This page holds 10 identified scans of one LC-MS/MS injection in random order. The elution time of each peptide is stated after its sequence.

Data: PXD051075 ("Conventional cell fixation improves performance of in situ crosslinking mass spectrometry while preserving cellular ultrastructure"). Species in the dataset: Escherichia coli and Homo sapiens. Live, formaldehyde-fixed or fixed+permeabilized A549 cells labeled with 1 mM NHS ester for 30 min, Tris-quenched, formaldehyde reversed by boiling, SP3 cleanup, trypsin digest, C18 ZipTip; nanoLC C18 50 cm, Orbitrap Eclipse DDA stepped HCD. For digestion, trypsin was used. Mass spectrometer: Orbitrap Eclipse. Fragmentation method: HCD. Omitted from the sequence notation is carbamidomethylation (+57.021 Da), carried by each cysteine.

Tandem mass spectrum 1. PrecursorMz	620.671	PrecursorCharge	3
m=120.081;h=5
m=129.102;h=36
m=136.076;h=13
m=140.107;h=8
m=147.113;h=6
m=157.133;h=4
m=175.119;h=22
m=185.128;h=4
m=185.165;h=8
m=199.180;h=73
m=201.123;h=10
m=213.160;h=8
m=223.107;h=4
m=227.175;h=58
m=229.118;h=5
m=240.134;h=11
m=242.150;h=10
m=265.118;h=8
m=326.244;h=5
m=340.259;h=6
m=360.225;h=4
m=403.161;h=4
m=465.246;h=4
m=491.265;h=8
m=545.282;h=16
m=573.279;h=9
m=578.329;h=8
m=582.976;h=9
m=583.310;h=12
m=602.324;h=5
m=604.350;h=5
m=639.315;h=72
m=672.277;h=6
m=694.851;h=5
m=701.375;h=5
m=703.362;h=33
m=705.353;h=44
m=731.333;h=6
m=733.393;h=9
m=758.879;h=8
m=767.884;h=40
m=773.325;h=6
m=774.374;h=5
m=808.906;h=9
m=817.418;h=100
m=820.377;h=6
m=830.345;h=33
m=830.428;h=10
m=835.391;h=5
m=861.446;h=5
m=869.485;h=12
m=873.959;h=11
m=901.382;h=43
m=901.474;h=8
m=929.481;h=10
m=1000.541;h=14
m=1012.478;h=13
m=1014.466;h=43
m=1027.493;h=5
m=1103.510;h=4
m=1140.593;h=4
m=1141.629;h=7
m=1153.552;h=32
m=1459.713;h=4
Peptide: IIVEKPFGRDLQSSDR
Estimated probability: 99%
Ions assigned:
m/z 817.418: y14^2
m/z 199.180: a2
m/z 639.315: y11^2
m/z 227.175: b2
m/z 705.353: y6
m/z 767.884: y13^2
m/z 703.362: y12^2
m/z 175.119: y1
m/z 545.282: y14^3
m/z 583.310: y15^3 M+1
m/z 873.959: y15^2
m/z 242.150: int. LQ
m/z 201.123: int. VE-CO
m/z 582.976: y15^3
m/z 808.906: y14-NH3^2
m/z 573.279: int. PFGRD
m/z 758.879: y13-H2O^2
m/z 185.165: int. IV-CO
m/z 213.160: int. IV
m/z 578.329: b10^2
m/z 820.377: y7
m/z 229.118: int. VE
m/z 326.244: b3
m/z 120.081: immonium F
m/z 694.851: y12-NH3^2
Probable second peptide in the scan: LIIAGTSCYSR, charge 2, m/z 620.82; its peaks: b3 340.259, y5 672.277, y6 773.325, y7 830.345, y8 901.382, y9 1014.466
Eluted at 65.3 min

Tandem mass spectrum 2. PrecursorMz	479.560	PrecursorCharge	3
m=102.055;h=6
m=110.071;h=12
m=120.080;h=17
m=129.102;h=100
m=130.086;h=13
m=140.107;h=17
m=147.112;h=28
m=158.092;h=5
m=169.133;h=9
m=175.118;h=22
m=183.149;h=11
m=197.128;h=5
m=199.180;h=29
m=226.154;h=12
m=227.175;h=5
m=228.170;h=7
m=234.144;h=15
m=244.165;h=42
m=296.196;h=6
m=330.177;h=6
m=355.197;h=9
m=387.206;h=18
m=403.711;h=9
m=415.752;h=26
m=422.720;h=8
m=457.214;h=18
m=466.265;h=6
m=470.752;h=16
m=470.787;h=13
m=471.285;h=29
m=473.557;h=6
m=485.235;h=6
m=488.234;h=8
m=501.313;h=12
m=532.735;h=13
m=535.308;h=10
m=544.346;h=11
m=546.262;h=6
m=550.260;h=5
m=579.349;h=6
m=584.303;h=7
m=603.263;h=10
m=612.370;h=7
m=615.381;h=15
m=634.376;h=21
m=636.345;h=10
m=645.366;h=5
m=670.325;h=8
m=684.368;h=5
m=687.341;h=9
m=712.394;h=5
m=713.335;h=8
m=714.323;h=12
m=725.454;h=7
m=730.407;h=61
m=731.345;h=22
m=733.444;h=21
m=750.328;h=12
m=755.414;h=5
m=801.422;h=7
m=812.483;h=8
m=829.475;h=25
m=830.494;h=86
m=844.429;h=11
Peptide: GRKESEFDDEPK
Estimated probability: 99%
Ions assigned:
m/z 129.102: y1-H2O
m/z 244.165: y2
m/z 147.112: y1
m/z 120.080: immonium F
m/z 130.086: y1-NH3
m/z 532.735: b9^2
m/z 750.328: y6
m/z 603.263: y5
m/z 355.197: y3-H2O
m/z 687.341: b6
m/z 488.234: y4
m/z 102.055: immonium E
m/z 473.557: precursor-H2O^3
Probable second peptide in the scan: KPVVSTISK, charge 2, m/z 479.80; its peaks: b2 226.154, y2 234.144, y5 535.308, b6 612.370, y6 634.376, b7 725.454, y7 733.444, b8 812.483, y8 830.494
Eluted at 12.6 min

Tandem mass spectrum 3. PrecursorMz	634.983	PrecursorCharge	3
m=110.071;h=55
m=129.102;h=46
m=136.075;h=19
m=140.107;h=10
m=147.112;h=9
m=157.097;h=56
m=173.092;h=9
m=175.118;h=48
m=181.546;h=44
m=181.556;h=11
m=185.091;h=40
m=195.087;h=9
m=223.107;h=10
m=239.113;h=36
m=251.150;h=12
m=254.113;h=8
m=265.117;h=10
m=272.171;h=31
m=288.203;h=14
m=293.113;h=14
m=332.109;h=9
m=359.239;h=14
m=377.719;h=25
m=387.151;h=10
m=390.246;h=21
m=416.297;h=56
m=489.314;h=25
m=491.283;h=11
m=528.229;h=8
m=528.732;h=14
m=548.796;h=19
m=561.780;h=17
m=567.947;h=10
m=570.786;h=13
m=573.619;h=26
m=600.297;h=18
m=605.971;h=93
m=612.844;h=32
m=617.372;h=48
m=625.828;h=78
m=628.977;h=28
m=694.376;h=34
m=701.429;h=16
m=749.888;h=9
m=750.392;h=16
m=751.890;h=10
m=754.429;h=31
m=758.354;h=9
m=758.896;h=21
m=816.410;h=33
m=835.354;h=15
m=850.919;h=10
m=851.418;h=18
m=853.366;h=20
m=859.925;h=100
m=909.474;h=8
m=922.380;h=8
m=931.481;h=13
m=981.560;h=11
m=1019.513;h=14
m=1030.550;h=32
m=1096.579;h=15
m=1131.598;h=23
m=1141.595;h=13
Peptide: SPSDEYKDNLHQVSKR
Estimated probability: 99%
Ions assigned:
m/z 859.925: y14^2
m/z 605.971: y15^3
m/z 157.097: a2
m/z 110.071: immonium H
m/z 175.118: y1
m/z 617.372: y5
m/z 185.091: b2
m/z 694.376: y11^2
m/z 816.410: y13^2
m/z 612.844: y10^2
m/z 754.429: y6
m/z 628.977: precursor-H2O^3
m/z 573.619: y14^3
m/z 489.314: y4
m/z 377.719: y6^2
m/z 758.896: y12^2
m/z 390.246: y3
m/z 548.796: y9^2
m/z 136.075: immonium Y
m/z 851.418: y14-NH3^2
m/z 750.392: y12-H2O^2 M+1
m/z 1096.579: y9
m/z 293.113: int. EY
m/z 251.150: int. LH
m/z 491.283: y8^2
m/z 981.560: y8
m/z 265.117: int. EY-CO
m/z 387.151: b4
m/z 850.919: y14-H2O^2
m/z 749.888: y12-H2O^2
m/z 332.109: int. SDE
m/z 922.380: b8
m/z 254.113: b3-H2O
Eluted at 28.3 min

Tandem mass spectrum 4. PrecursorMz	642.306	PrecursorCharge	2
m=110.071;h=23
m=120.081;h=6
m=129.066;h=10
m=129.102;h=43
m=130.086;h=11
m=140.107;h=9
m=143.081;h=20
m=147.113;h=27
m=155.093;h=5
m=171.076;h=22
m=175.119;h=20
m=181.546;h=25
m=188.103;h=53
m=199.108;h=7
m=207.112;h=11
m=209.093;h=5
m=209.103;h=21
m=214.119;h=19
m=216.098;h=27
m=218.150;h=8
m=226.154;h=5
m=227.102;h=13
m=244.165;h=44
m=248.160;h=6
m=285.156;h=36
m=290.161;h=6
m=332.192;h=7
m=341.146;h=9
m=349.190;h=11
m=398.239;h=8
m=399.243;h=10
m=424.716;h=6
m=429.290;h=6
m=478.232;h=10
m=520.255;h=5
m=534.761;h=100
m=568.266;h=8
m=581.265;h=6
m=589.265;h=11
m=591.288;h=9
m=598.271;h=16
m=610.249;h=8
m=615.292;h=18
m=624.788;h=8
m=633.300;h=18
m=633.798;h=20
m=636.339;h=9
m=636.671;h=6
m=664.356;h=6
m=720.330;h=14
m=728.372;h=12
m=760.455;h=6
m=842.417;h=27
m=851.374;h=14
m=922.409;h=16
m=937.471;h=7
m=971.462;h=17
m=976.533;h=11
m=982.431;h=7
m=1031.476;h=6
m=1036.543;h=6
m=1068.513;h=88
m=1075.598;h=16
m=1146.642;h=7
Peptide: NTPENLHEMAK
Estimated probability: 99%
Ions assigned:
m/z 534.761: y9^2
m/z 1068.513: y9
m/z 188.103: a2
m/z 129.102: y1-H2O
m/z 285.156: a3
m/z 842.417: y7
m/z 216.098: b2
m/z 147.113: y1
m/z 110.071: immonium H
m/z 633.798: precursor-NH3^2
m/z 615.292: y5
m/z 633.300: precursor-H2O^2
m/z 971.462: y8
m/z 720.330: int. PENLHE
m/z 227.102: int. PE
m/z 728.372: y6
m/z 349.190: y3
m/z 130.086: y1-NH3
m/z 478.232: y4
m/z 591.288: int. PENLH
m/z 341.146: int. PEN
m/z 218.150: y2
m/z 199.108: int. TP
m/z 209.093: int. PE-H2O
Eluted at 23.1 min

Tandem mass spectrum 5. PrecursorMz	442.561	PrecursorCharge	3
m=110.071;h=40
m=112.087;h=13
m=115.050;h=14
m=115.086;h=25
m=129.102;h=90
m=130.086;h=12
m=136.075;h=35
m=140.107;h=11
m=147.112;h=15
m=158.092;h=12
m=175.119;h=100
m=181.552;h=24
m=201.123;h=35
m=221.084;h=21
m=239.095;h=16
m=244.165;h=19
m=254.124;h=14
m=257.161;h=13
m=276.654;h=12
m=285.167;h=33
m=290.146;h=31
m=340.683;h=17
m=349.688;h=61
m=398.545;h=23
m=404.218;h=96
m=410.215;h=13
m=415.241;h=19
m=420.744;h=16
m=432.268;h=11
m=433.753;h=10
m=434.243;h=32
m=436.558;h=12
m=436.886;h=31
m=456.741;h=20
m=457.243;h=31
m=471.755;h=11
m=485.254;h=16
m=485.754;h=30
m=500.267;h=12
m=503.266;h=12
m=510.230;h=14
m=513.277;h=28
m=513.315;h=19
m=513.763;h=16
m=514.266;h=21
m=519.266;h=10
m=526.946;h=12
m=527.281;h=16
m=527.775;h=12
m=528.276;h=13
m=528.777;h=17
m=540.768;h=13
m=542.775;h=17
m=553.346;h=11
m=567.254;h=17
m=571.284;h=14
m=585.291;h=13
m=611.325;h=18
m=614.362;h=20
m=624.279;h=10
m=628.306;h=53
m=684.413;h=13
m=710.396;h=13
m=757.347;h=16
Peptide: DLRQDEHTRR
Estimated probability: 99%
Ions assigned:
m/z 175.119: y1
m/z 404.218: y9^3
m/z 349.688: y5^2
m/z 628.306: b5
m/z 110.071: immonium H
m/z 201.123: a2
m/z 285.167: y4^2
m/z 436.886: precursor-NH3^3
m/z 513.277: b4
m/z 415.241: y3-NH3
m/z 340.683: y5-H2O^2
m/z 757.347: b6
m/z 540.768: y8-NH3^2
m/z 112.087: immonium R-NH3
m/z 158.092: y1-NH3
m/z 436.558: precursor-H2O^3
m/z 276.654: y4-NH3^2
m/z 432.268: y3
Eluted at 6.4 min

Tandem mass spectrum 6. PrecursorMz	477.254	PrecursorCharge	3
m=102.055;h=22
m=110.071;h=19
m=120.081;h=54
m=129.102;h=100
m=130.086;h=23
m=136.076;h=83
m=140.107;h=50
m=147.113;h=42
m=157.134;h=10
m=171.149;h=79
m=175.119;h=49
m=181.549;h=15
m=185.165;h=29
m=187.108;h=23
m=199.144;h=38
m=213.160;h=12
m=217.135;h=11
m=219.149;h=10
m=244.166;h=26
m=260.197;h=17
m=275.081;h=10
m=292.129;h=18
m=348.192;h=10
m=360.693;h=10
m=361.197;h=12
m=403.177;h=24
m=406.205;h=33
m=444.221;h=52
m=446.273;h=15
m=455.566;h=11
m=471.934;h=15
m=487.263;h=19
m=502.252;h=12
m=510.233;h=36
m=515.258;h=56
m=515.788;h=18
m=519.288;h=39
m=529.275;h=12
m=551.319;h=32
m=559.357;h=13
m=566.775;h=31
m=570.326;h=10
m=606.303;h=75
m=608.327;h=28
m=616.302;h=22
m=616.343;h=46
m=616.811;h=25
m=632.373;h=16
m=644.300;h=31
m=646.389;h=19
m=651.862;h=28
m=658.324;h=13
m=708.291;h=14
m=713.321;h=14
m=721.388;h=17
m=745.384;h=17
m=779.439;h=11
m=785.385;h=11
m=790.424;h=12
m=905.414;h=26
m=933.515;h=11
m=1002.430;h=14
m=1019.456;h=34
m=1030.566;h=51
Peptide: VVVLNCEPSKER
Estimated probability: 99%
Ions assigned:
m/z 171.149: a2
m/z 175.119: y1
m/z 616.343: y5
m/z 519.288: y4
m/z 199.144: b2
m/z 510.233: y8^2
m/z 1019.456: y8
m/z 566.775: y9^2
m/z 905.414: y7
m/z 102.055: immonium E
m/z 745.384: y6
m/z 1002.430: y8-NH3
Probable second peptide in the scan: SRAEAESM[Oxidation]YQIK, charge 3, m/z 476.90; its peaks: y1 147.113, y2 260.197, b4 444.221, b5 515.258, y4 551.319, b6 644.300, y6 785.385
Eluted at 34.2 min

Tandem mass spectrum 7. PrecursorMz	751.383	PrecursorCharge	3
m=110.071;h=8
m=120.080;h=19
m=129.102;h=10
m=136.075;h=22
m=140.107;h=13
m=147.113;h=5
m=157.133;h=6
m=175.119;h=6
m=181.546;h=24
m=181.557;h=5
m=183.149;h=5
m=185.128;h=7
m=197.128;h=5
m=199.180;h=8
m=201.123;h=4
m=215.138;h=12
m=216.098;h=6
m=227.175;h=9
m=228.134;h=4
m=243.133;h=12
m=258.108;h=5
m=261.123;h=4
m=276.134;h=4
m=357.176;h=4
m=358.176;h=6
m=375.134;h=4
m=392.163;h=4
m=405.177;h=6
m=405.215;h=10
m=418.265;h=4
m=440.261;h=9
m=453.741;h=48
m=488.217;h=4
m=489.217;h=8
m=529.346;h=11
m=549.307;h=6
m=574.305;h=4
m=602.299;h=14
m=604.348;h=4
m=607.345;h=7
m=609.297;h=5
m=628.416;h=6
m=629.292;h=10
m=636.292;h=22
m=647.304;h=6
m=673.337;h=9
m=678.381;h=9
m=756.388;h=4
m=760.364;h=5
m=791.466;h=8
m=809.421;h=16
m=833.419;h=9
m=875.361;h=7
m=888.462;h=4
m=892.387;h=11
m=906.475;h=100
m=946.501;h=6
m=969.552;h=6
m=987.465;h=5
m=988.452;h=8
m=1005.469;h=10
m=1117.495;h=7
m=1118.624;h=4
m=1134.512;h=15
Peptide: ELFQEMNIELVPPYMIASK
Estimated probability: 99%
Ions assigned:
m/z 906.475: y8
m/z 453.741: y8^2
m/z 136.075: immonium Y
m/z 120.080: immonium F
m/z 809.421: y7
m/z 1134.512: b9
m/z 602.299: int. PPYMI
m/z 243.133: b2
m/z 215.138: a2
m/z 892.387: b7
m/z 405.215: y7^2
m/z 129.102: y1-H2O
m/z 629.292: b5-H2O
m/z 1005.469: b8
m/z 673.337: int. PPYMIA
m/z 489.217: int. PPYM
m/z 988.452: b8-NH3
m/z 185.128: int. IA
m/z 1117.495: b9-NH3
m/z 875.361: b7-NH3
m/z 358.176: int. PPY
m/z 157.133: int. IA-CO
m/z 647.304: b5
m/z 549.307: y5
m/z 405.177: int. FQE
m/z 987.465: b8-H2O
m/z 147.113: y1
m/z 197.128: int. VP
m/z 258.108: int. QE
m/z 418.265: y4
m/z 201.123: y4-NH3^2
m/z 888.462: y8-H2O
m/z 1118.624: y10
m/z 276.134: int. FQ
m/z 261.123: int. PY
m/z 228.134: int. NI
m/z 357.176: int. NIE
m/z 375.134: int. EMN
m/z 488.217: int. EMNI
m/z 392.163: int. PYM
Eluted at 187.7 min

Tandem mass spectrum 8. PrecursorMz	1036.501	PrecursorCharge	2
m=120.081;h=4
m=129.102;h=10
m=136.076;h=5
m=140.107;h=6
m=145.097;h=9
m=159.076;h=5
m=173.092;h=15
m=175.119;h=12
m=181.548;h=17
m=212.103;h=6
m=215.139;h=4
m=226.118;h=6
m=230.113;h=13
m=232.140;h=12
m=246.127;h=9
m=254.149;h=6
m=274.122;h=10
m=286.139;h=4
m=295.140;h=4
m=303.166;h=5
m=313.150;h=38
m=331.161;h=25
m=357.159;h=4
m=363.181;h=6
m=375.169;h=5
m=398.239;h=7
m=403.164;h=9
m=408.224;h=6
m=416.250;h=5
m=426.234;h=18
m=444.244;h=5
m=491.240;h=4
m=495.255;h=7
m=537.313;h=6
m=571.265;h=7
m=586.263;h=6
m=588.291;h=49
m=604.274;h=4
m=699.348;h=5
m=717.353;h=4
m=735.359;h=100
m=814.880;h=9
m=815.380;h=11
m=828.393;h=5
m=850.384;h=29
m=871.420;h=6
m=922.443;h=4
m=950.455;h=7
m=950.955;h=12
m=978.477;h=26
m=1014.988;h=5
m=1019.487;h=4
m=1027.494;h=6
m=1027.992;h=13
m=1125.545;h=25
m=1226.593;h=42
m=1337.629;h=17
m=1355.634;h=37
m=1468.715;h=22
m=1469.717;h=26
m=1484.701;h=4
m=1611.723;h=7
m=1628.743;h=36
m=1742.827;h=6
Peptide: TAGTICLETFKDFPQMGR
Estimated probability: 99%
Ions assigned:
m/z 735.359: y6
m/z 588.291: y5
m/z 1226.593: y10
m/z 313.150: b4-H2O
m/z 1355.634: y11
m/z 1628.743: y13
m/z 850.384: y7
m/z 1469.717: y12 M+1
m/z 978.477: y8
m/z 1125.545: y9
m/z 331.161: b4
m/z 1468.715: y12
m/z 426.234: b5-H2O
m/z 1337.629: b12
m/z 173.092: b2
m/z 230.113: b3
m/z 1027.992: precursor-NH3^2
m/z 175.119: y1
m/z 950.955: y16^2 M+1
m/z 232.140: y2
m/z 815.380: y13^2 M+1
m/z 274.122: int. IC
m/z 403.164: int. CLE
m/z 145.097: a2
m/z 814.880: y13^2
m/z 246.127: int. IC-CO
m/z 571.265: y5-NH3
m/z 1611.723: y13-NH3
m/z 950.455: y16^2
m/z 212.103: b3-H2O
m/z 871.420: y14^2
m/z 363.181: y3
m/z 586.263: b6-H2O
m/z 226.118: int. PQ
m/z 1027.494: precursor-H2O^2
m/z 375.169: int. TIC
m/z 444.244: b5
m/z 416.250: a5
m/z 303.166: a4
m/z 159.076: int. GT
m/z 699.348: b7-H2O
m/z 828.393: b8-H2O
m/z 604.274: b6
m/z 717.353: b7
m/z 357.159: int. PQM
m/z 1484.701: b13
m/z 120.081: immonium F
m/z 215.139: int. TI
m/z 491.240: y4
Eluted at 126.0 min

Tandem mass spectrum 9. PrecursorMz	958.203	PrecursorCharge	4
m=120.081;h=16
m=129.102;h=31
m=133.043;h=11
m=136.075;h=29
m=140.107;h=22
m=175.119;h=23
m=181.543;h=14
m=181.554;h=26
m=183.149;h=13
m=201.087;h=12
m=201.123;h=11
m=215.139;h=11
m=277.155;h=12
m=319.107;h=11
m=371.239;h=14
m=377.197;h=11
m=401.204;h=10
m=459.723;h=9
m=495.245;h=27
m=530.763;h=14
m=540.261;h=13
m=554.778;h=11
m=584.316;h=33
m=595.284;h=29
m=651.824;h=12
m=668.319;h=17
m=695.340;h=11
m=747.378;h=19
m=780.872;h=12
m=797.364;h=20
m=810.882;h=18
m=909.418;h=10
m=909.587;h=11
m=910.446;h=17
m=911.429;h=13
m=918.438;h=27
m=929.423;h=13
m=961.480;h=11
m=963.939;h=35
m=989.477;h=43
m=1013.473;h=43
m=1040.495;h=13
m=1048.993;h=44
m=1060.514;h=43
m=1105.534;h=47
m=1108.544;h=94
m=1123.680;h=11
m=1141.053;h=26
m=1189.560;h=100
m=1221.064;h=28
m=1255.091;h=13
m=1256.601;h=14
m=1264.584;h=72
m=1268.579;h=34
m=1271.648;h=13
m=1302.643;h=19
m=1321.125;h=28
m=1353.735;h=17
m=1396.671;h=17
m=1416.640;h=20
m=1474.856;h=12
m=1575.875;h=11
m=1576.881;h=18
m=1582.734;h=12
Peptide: DNRVVYGGGAAEISCALAVSQEADKCPTLEQYAMR
Estimated probability: 99%
Ions assigned:
m/z 1189.560: b12
m/z 1108.544: y9
m/z 1264.584: y22^2
m/z 1105.534: y19^2
m/z 1048.993: y18^2
m/z 1060.514: b11
m/z 989.477: b10
m/z 1013.473: y17^2
m/z 963.939: y16^2
m/z 1268.579: y10
m/z 584.316: b5
m/z 595.284: b12^2
m/z 136.075: immonium Y
m/z 1221.064: y21^2
m/z 1321.125: y23^2
m/z 918.438: b9
m/z 495.245: b10^2
m/z 1141.053: y20^2
m/z 175.119: y1
m/z 797.364: y6
m/z 1302.643: b13
m/z 747.378: b6
m/z 810.882: b16^2
m/z 910.446: y7
m/z 668.319: y5
m/z 1396.671: y11
m/z 530.763: b11^2
m/z 540.261: y4
m/z 651.824: b13^2
m/z 201.087: int. AE
m/z 1582.734: y13
m/z 215.139: int. TL
m/z 695.340: b14^2
m/z 377.197: y3
m/z 133.043: immonium C(cam)
m/z 554.778: y9^2
m/z 961.480: a10
m/z 201.123: int. IS
m/z 319.107: int. SCA
m/z 401.204: int. AEIS
m/z 459.723: b9^2
Eluted at 152.0 min

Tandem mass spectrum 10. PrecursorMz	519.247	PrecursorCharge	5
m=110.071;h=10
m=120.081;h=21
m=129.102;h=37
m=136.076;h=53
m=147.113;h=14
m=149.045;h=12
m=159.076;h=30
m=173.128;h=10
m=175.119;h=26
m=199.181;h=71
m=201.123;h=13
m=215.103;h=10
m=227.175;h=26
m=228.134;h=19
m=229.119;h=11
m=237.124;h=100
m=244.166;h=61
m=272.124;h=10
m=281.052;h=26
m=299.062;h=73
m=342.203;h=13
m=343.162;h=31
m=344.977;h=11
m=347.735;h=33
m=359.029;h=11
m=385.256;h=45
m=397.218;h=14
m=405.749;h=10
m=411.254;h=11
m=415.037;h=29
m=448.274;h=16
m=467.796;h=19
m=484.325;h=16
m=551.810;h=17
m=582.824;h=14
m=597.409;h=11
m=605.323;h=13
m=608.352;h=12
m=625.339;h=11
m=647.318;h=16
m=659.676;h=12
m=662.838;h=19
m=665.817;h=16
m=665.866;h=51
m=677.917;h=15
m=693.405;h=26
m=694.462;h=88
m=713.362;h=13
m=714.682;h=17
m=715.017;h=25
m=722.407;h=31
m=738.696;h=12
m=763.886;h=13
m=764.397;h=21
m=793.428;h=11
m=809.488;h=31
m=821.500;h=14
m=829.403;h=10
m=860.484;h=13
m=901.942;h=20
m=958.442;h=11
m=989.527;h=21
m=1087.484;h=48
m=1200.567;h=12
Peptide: TYDATTHFETTCDDIKNIYKR
Estimated probability: 99%
Ions assigned:
m/z 237.124: a2
m/z 136.076: immonium Y
m/z 693.405: y5
m/z 175.119: y1
m/z 715.017: y17^3 M+1
m/z 120.081: immonium F
m/z 901.942: y14^2
m/z 467.796: y7^2
m/z 662.838: y10^2
m/z 714.682: y17^3
m/z 647.318: y15^3
m/z 821.500: y6
m/z 582.824: y9^2
m/z 763.886: y12^2
m/z 713.362: y11^2
m/z 411.254: y6^2
m/z 110.071: immonium H
Eluted at 88.4 min